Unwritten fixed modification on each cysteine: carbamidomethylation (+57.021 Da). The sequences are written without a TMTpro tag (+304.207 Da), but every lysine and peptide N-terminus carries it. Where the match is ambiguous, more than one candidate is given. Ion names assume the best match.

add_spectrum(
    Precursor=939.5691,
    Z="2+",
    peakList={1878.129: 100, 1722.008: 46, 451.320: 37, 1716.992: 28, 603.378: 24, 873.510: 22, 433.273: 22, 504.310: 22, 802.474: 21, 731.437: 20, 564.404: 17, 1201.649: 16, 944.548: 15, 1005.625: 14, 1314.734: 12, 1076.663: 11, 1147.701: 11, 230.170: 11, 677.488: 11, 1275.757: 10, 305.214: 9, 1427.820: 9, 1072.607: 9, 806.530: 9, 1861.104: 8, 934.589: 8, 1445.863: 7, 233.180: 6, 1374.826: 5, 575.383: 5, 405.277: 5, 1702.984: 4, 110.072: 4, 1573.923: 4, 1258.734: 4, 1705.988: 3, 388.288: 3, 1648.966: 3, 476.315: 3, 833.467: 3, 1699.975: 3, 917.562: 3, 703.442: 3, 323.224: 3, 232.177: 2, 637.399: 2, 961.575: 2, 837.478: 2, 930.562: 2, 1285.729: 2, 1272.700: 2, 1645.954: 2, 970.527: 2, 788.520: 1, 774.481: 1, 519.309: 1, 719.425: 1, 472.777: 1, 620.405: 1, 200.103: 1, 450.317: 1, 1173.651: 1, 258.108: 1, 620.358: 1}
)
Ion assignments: 200.10 (internal QA) | 258.11 (internal QE) | 305.21 (tag ion) | 405.28 (a1) | 433.27 (b1) | 451.32 (y1) | 476.32 (a2) | 504.31 (b2) | 564.40 (y2) | 575.38 (a3) | 603.38 (b3) | 677.49 (y3) | 703.44 (a4) | 731.44 (b4) | 774.48 (a5) | 788.52 (y4-18) | 802.47 (b5) | 806.53 (y4) | 873.51 (b6) | 917.56 (y5-17) | 930.56 (precursor-18^2) | 934.59 (y5) | 944.55 (b7) | 1005.63 (y6) | 1072.61 (b8) | 1076.66 (y7) | 1147.70 (y8) | 1173.65 (a9) | 1201.65 (b9) | 1258.73 (y9-17) | 1275.76 (y9) | 1314.73 (b10) | 1374.83 (y10) | 1427.82 (b11) | 1445.86 (y11) | 1878.13 (precursor)
Match: QAVQAAAQELLK
Chance of being right: 0.99
Modifications: only the fixed ones
Chemical formula: C71[13C]14H146N18[15N]4O24
Error: +0.3 ppm
Cleavages seen: 11 of 11
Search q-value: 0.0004
Protein: Aspartyl aminopeptidase (DNPEP, A0A9F2NNV5)
Location: 7-18
Measured neutral mass: 1877.124 Da

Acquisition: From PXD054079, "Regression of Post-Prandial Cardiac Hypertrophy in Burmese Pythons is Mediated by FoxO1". Species sampled: Python bivittatus. The protease used was trypsin. Instrument for these spectra: Q Exactive HF-X. These are deconvoluted peaks, so an ion of higher charge, the precursor included, can appear at its 1+ m/z.